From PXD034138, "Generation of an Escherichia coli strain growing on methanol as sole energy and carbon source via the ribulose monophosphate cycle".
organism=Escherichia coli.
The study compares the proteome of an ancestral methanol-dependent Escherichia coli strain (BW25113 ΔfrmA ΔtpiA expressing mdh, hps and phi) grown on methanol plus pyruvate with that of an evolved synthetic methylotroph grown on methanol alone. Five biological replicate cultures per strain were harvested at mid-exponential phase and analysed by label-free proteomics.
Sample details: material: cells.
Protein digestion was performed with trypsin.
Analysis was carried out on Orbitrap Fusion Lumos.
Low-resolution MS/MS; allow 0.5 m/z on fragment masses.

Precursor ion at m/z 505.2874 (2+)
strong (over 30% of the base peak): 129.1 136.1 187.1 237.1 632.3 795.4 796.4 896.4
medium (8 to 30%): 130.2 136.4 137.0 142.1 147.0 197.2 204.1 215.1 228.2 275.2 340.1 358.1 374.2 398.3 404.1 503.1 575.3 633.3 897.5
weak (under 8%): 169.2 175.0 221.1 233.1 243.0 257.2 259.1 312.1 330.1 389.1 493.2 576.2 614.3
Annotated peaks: 147.0 y1 +K; 275.2 y2 +K; 374.2 y3 +V; 575.3 y6 +GGS; 632.3 y7 +G; 795.4 y8 +Y; 398.3 y8²⁺; 896.4 y9 +T; 215.1 b2 +IT; 129.1 y1-H2O; 257.2 y2-H2O; 614.3 y7-H2O; 389.1 y8-H2O²⁺; 197.2 b2-H2O; 187.1 a2; 136.1 Y immonium; 633.3 y7 13C; 796.4 y8 13C; 897.5 y9 13C
Peptide: ITYGGGSVKK
Match probability: 0.99
Next best: none
Mods: none; Molecular formula: C45H76N12O14; Calculated mass: 1008.5604 Da; Protein: NADPH-dependent aldehyde reductase YqhD (yqhD, Q46856); Neutral mass: 1008.560 Da; Residues the ladder does not order: G5-S7